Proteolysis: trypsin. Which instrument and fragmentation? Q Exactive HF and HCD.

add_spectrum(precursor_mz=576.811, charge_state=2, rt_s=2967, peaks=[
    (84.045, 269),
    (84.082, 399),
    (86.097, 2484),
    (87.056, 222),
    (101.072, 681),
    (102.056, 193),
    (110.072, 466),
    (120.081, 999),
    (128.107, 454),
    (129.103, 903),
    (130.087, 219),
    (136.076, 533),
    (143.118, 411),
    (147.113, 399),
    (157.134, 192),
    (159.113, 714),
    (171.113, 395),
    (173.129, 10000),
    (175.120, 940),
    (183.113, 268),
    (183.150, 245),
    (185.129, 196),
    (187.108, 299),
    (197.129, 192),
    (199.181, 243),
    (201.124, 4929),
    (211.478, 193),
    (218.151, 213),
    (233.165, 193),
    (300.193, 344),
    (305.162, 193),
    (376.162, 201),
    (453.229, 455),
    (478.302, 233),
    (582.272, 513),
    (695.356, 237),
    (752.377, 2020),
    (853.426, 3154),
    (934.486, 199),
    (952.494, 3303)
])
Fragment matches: a2 = 173.129 | b2 = 201.124 | y8 = 952.494 | y7 = 853.426 | y6 = 752.377 | immonium F = 120.081 | y1 = 175.120 | y3 = 453.229 | b3 = 300.193 | b2-H2O = 183.113 | y5 = 695.356 | y8-H2O = 934.486 | y2-NH3 = 305.162
Candidates, best first: {"TVVTGVE(me)MFR": "very weak, 35%"}